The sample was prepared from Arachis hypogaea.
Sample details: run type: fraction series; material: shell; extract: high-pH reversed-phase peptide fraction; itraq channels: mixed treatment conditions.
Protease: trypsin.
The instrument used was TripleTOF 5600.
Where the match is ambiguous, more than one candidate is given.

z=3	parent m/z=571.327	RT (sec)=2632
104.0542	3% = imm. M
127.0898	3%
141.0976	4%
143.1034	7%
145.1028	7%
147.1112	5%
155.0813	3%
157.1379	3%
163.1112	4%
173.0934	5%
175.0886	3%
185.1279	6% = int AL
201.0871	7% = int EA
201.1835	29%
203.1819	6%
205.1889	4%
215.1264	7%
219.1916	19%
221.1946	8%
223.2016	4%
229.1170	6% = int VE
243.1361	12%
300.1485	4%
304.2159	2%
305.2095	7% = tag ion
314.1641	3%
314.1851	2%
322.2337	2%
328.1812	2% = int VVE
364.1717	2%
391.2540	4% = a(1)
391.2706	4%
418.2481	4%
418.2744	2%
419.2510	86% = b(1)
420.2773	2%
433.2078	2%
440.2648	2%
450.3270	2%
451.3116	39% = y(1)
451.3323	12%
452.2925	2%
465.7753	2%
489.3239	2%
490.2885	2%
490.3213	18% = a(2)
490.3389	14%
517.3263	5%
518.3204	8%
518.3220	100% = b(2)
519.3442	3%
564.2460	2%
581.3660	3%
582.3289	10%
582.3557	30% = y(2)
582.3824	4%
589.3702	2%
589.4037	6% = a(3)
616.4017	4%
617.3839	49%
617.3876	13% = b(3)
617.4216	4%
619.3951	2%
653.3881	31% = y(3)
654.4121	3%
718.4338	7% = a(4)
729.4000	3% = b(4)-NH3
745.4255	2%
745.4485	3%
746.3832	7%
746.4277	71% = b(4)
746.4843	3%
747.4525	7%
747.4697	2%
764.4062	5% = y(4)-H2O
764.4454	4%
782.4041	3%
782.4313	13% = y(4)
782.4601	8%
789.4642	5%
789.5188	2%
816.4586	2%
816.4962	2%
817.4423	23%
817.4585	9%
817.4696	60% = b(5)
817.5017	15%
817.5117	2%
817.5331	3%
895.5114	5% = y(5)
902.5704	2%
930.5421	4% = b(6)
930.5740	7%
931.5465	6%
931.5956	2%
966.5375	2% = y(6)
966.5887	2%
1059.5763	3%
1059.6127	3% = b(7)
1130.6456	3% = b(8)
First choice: [iTRAQ8plex]-NVVEALEAMK[iTRAQ8plex], probability 0.99
PTMs: an iTRAQ 8-plex tag on the N-terminus and an iTRAQ 8-plex tag on K10; Monoisotopic mass: 1710.9800 Da